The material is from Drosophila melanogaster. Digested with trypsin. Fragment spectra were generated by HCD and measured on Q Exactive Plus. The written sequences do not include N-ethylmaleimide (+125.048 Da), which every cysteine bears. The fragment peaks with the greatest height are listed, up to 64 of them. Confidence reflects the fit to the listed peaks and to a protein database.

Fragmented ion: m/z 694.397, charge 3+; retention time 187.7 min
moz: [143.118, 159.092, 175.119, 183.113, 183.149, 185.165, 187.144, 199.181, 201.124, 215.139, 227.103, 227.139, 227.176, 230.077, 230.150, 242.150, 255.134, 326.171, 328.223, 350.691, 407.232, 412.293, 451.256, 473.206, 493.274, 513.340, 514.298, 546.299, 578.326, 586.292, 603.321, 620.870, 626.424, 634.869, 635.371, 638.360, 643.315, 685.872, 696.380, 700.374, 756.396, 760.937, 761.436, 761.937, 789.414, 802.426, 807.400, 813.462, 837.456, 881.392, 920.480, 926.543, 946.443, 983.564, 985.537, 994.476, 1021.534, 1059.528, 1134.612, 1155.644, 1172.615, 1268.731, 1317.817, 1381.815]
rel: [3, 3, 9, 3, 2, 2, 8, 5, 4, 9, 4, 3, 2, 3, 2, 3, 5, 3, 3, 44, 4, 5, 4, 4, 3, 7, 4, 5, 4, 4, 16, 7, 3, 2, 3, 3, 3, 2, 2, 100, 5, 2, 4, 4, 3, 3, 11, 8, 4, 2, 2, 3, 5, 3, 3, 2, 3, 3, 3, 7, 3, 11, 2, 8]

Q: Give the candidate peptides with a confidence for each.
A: TKLGLPEVM(ox)LGLLPGGGGTVR
Assignment confidence: 0.99
Close rivals: n/a

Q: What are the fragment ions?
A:
175.119 y(1)
183.113 internal TV-H2O
199.181 internal LL-CO
201.124 internal TV
227.103 internal PE
227.176 internal LL
230.150 b(2)
326.171 internal PEV
350.691 y(8)++
407.232 y(9)++
412.293 internal KLGL
473.206 internal PEVM(ox)
493.274 b(9)++
513.340 b(5)
546.299 y(6)
578.326 b(11)++
586.292 y(7)-NH3
603.321 y(7)
634.869 b(12)++
635.371 b(12)++ 13C
643.315 internal PEVM(ox)LG
700.374 y(8)
813.462 y(9)
926.543 y(10)
983.564 y(11)
985.537 b(9)
1155.644 b(11)
1268.731 b(12)
1317.817 b(13)-CH4SO
1381.815 b(13)

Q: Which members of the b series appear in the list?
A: b2, b5, b9, b11, b12 and b13.

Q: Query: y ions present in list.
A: y1, y6, y7, y8, y9, y10 and y11.

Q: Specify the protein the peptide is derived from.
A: Trifunctional enzyme subunit alpha, mitochondrial (Mtpalpha, Q9V397), residues 178 to 198.